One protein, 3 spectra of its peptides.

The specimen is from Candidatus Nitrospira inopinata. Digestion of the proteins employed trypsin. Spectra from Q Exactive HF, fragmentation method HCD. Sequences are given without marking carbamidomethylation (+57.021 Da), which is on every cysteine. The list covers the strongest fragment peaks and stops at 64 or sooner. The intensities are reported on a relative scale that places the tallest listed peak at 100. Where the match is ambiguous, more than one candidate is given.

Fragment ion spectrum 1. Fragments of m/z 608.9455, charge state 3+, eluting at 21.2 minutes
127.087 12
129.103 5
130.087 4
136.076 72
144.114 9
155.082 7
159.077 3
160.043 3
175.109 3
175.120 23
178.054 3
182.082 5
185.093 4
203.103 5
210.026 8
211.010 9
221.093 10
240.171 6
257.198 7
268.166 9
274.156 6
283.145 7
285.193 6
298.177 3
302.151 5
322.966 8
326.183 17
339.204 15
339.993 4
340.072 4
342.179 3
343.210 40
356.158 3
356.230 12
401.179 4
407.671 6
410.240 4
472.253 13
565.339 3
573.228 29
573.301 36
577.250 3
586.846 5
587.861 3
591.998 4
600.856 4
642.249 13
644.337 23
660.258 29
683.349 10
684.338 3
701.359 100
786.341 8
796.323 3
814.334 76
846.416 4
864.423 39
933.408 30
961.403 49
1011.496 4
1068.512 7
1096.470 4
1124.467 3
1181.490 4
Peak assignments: y1 = 175.12 | y3 = 343.21 | y4 = 472.25 | y5 = 573.30 | y6 = 644.34 | y7 = 701.36 | y8 = 864.42 | y9 = 1011.50 | y10 = 1068.51 | b3 = 401.18 | b5 = 573.23 | b6 = 660.26 | b8 = 814.33 | b8++ = 407.67 | b9 = 961.40 | b10 = 1124.47 | b11 = 1181.49 | y3-NH3 = 326.18 | y7-H2O = 683.35 | y7-NH3 = 684.34 | y7-H2O++ = 342.18 | y8-H2O = 846.42 | b4-NH3++ = 221.09 | b6-H2O = 642.25 | b8-H2O = 796.32 | a8 = 786.34 | a9 = 933.41 | a10 = 1096.47 | PG-CO internal = 127.09 | PG internal = 155.08 | SP internal = 185.09 | PGF internal = 302.15 | immonium Y = 136.08
Suggested sequence: RDEGDSPGFYGATEPAR
Chance of being right: 99%

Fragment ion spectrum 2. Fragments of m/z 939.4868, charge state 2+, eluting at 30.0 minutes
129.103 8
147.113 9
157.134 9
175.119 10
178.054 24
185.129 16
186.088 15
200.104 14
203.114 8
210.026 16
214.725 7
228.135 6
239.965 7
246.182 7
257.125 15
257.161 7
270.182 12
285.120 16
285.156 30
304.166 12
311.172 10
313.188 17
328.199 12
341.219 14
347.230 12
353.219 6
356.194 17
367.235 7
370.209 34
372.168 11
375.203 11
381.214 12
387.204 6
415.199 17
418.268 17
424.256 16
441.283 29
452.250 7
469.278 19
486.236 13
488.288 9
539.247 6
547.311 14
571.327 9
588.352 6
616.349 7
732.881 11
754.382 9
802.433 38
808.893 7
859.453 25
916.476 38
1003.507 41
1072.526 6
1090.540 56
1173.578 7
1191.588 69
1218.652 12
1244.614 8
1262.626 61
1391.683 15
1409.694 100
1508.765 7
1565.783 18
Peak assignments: y1 = 147.11 | y2 = 246.18 | y3 = 347.23 | y4 = 418.27 | y5 = 547.31 | y8 = 802.43 | y9 = 859.45 | y10 = 916.48 | y11 = 1003.51 | y12 = 1090.54 | y13 = 1191.59 | y14 = 1262.63 | y15 = 1409.69 | y16 = 1508.77 | y17 = 1565.78 | b2 = 185.13 | b3 = 313.19 | b4 = 370.21 | b5 = 469.28 | b6 = 616.35 | y1-H2O = 129.10 | y12-H2O = 1072.53 | y14-H2O = 1244.61 | y15-H2O = 1391.68 | b5-NH3 = 452.25 | a2 = 157.13 | a5 = 441.28 | a6 = 588.35 | QG internal = 186.09 | AQ internal = 200.10 | AQG internal = 257.13 | QGV internal = 285.16 | GVF internal = 304.17 | AQGV internal = 356.19 | GVFA internal = 375.20
Suggested sequence: LAQGVFATSSGGPGTEATVK
Chance of being right: 99%

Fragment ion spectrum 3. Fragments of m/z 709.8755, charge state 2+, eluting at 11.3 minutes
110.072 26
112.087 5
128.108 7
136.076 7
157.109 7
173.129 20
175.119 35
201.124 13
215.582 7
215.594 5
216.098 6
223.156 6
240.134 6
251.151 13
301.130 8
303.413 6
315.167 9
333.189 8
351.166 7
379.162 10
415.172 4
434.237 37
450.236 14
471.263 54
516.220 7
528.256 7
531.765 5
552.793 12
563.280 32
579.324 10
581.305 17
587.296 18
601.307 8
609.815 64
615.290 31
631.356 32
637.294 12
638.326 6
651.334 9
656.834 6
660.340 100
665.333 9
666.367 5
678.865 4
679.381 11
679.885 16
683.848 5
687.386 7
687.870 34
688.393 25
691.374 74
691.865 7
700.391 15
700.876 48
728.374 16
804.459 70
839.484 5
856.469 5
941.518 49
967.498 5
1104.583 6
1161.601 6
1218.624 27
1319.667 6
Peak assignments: y1 = 175.12 | y3 = 333.19 | y4 = 434.24 | y5 = 563.28 | y6 = 691.37 | y7 = 804.46 | y8 = 941.52 | y8++ = 471.26 | y9 = 1104.58 | y9++ = 552.79 | y10 = 1161.60 | y10++ = 581.31 | y11 = 1218.62 | y11++ = 609.82 | y12 = 1319.67 | y12++ = 660.34 | b2 = 201.12 | b4 = 315.17 | b6 = 615.29 | b7 = 728.37 | b8 = 856.47 | y1-H2O = 157.11 | y11-NH3++ = 601.31 | y12-H2O++ = 651.33 | b3-H2O = 240.13 | b9-H2O = 967.50 | a2 = 173.13 | a6 = 587.30 | parent-H2O++ = 700.88 | TGG internal = 216.10 | HL-CO internal = 223.16 | HL internal = 251.15 | YH internal = 301.13 | TGGY internal = 379.16 | GGYH internal = 415.17 | immonium H = 110.07 | immonium R-NH3 = 112.09 | immonium Y = 136.08
Suggested sequence: VTGGYHLKETGTR
Chance of being right: 99%

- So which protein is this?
  Putative Vitamin B12 transporter BtuB (NITINOP_2550, A0A0S4L0I7).

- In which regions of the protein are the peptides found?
  LAQGVFATSSGGPGTEATVK (85-104), RDEGDSPGFYGATEPAR (379-395), VTGGYHLKETGTR (436-448).

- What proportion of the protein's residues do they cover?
  The sequence coverage is 50 of 680 residues, equal to 7%.